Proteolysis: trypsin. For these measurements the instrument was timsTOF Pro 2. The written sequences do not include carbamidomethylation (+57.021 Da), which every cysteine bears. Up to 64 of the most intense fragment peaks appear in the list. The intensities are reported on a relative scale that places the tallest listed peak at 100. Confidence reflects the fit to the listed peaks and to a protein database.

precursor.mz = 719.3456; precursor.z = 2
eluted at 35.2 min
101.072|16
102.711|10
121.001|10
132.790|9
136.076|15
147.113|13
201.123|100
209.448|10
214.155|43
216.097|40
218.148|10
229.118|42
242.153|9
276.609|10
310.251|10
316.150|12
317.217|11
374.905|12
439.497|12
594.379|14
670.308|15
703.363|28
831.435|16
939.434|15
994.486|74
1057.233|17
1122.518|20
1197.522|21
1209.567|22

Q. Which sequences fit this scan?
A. DLSQYQEQEVAK
Confidence in the match: 0.99

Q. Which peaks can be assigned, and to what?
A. 147.113 y(1), 218.148 y(2), 317.217 y(3), 703.363 y(6), 831.435 y(7), 994.486 y(8), 1209.567 y(10), 229.118 b(2), 316.150 b(3), 201.123 a(2), 216.097 int. SQ, 101.072 imm Q, 136.076 imm Y

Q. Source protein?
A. Uncharacterized protein (GSPATT00018325001, A0DM40), residues 300 to 311.